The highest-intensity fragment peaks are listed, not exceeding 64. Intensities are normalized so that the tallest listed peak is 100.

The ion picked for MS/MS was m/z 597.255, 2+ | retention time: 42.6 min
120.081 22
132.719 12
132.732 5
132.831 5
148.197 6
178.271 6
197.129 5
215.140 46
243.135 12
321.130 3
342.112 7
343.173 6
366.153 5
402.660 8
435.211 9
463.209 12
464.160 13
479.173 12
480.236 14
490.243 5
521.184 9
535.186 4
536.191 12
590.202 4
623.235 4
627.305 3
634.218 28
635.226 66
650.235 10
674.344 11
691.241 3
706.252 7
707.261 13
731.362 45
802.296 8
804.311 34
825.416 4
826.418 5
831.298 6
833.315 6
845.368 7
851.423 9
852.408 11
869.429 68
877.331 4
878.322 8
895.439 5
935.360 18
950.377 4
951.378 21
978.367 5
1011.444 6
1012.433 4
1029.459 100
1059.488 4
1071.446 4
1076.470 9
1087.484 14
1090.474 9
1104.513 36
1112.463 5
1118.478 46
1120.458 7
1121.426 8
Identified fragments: [(342.112, "y2"), (479.173, "y3"), (536.191, "y4"), (650.235, "y5"), (707.261, "y6"), (804.311, "y7"), (402.660, "y7++"), (951.378, "y8"), (634.218, "z5"), (691.241, "z6"), (935.360, "z8"), (243.135, "b2"), (852.408, "b8"), (1012.433, "b9"), (869.429, "c8"), (1029.459, "c9"), (464.160, "z3+H"), (521.184, "z4+H"), (635.226, "z5+H"), (674.344, "c6-H"), (731.362, "c7-H"), (215.140, "a2"), (366.153, "internal GNGH"), (463.209, "internal PGNGH"), (623.235, "internal PGNGHC[Carbamidomethyl]"), (120.081, "imm(F)")]
Matches:
1. EIFPGNGHC[Carbamidomethyl]Y (very high)
PTMs: carbamidomethylation on C9 | Formula: C53H72N14O16S | Theoretical neutral mass: 1192.4971 Da | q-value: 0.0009 | Protein: Polycystin-1 (PKD1, P98161) | Observed mass: 1192.495 Da | Stretches of unproven order: E1-I2

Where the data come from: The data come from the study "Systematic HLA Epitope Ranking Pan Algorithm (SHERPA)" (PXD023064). Species of origin: Homo sapiens. The peptides were not produced by a protease digestion step. Instrument = Orbitrap Fusion Lumos; fragmentation = EThcD.